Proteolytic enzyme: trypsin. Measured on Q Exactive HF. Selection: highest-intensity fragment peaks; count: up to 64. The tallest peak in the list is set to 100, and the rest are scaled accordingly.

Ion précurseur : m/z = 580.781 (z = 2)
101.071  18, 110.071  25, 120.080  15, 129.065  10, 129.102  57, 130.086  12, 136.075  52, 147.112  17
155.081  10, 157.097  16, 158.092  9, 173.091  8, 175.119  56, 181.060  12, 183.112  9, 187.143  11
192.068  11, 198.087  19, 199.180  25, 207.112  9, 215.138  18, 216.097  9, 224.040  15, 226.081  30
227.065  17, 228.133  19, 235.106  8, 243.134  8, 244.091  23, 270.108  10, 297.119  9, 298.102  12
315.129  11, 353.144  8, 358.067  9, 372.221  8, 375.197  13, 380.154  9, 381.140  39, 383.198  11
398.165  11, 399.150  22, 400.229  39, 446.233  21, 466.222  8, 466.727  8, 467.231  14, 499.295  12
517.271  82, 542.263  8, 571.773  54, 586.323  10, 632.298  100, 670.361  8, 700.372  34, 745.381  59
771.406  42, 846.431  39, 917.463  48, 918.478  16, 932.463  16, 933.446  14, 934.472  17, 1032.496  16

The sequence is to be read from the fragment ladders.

With a charge of 2+, the precursor at m/z 580.781 amounts to 1159.547 Da as a neutral molecule.

y ladder, starting at 19.018 for water plus a proton, read from the C-terminus:
y1 175.119: +156.101 = R
y3 375.197: +200.078 = a gap that fits A + E, or C + P (order open)
y4 446.233: +71.036 = A
y5 517.271: +71.038 = A
y6 632.298: +115.027 = D
y7 745.381: +113.083 = L/I
y8 846.431: +101.050 = T
y9 917.463: +71.032 = A
y10 1032.496: +115.033 = D
Between the last y ion and the whole peptide (MH+): 128.06 = Q

Starting from a proton (1.007), the b series reads from the N-terminus:
b2 244.091: +243.084 = a gap that fits D + Q, or E + N, or G + W (order open)
b3 315.129: +71.038 = A

Partial sequence: QDATLDAA[gap 200.078]R. L is written for L/I.

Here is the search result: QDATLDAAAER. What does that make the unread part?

AE weighs 200.080, for the gap of 200.078.
Total: 1159.547 Da calculated, 1159.547 Da from the precursor.

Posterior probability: 99%
Matched peaks:
m/z 101.07: a1
m/z 155.08: internal AT-H2O
m/z 158.09: y1-NH3
m/z 173.09: internal AT
m/z 175.12: y1
m/z 187.14: internal TL-CO
m/z 215.14: internal TL
m/z 216.10: a2
m/z 226.08: b2-H2O
m/z 227.07: b2-NH3
m/z 244.09: b2
m/z 297.12: b3-H2O
m/z 298.10: b3-NH3
m/z 315.13: b3
m/z 375.20: y3
m/z 398.17: b4-H2O
m/z 399.15: b4-NH3
m/z 446.23: y4
m/z 517.27: y5
m/z 571.77: parent-H2O 2+
m/z 632.30: y6
m/z 745.38: y7
m/z 846.43: y8
m/z 917.46: y9
m/z 1032.50: y10
Apparently also in the isolation window: VGAYANSVPAGR (2+, m/z 581.30): b2 157.10, b3 228.13, y4 400.23, y5 499.30, y7 700.37, y8 771.41, y9 934.47